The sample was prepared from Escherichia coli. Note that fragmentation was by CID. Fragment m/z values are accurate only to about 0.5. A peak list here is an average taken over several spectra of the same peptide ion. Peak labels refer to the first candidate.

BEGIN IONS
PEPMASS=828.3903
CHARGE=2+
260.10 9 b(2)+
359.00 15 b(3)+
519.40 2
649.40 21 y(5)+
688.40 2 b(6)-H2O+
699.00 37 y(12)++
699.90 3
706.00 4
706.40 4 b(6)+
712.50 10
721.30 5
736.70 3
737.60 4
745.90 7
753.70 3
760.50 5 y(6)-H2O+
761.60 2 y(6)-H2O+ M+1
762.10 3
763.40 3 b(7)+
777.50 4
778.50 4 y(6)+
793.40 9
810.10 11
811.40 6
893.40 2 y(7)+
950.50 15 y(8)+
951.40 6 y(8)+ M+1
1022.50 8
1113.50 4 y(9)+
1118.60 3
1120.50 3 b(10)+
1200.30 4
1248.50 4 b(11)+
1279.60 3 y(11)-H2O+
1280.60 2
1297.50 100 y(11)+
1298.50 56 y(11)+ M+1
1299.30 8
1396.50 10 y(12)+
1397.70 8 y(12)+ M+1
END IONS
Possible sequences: {"MQVPSYGDELQNFK": "99%"}
PTMs: none
Explained intensity: 76%
Organism: Escherichia coli